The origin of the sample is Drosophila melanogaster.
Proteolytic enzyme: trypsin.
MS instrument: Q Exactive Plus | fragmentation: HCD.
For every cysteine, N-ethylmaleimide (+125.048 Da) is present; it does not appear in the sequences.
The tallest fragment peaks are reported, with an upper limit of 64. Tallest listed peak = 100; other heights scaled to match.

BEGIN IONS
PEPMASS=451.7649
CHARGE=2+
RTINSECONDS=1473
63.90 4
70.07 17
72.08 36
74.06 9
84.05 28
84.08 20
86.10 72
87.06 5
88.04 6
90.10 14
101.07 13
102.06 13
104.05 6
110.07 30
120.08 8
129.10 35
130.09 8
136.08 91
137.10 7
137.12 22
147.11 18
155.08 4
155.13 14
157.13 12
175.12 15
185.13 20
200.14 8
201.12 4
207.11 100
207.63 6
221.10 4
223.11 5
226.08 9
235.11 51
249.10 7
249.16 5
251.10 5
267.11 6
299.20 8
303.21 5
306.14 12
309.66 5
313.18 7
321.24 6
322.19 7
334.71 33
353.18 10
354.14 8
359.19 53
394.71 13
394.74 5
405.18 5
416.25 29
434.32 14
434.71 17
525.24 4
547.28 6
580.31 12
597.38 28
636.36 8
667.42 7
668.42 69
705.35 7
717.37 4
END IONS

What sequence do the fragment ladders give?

Charge 2+ and m/z 451.7649 put the neutral mass of the precursor at 901.515 Da.

y-ion series, C-terminus onward, starting at 19.018 (water plus a proton):
y1 185.13: +166.11 = R(+10.01)
y2 321.24: +136.11 = K(+8.01)
y3 434.32: +113.08 = L/I
y4 597.38: +163.06 = Y
y5 668.42: +71.04 = A
Remaining mass between the last y ion and MH+: 234.10 = a gap that may be A + Y, or F + S, or H + P (this step gives no order)

b ions, from the N-terminus, starting at a proton (1.007):
b2 235.11: +234.10 = a gap that may be A + Y, or F + S, or H + P (this step gives no order)
b3 306.14: +71.03 = A

Partial sequence: (234.10 Da)AYLK[Label:13C(6)15N(2)]R[Label:13C(6)15N(4)]. L is written for L/I.

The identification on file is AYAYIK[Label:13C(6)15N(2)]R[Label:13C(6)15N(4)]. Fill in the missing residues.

Gap 234.10 -> AY (234.100)
Total: 901.514 Da calculated, 901.515 Da from the precursor.

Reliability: 99%
Ion assignments: 207.11: a2+, 136.08: immonium Y, 86.10: immonium L/I, 668.42: y5+, 235.11: b2+, 334.71: y5++, 416.25: y6++, 597.38: y4+, 185.13: y1+, 434.32: y3+, 306.14: b3+, 299.20: y4++, 321.24: y2+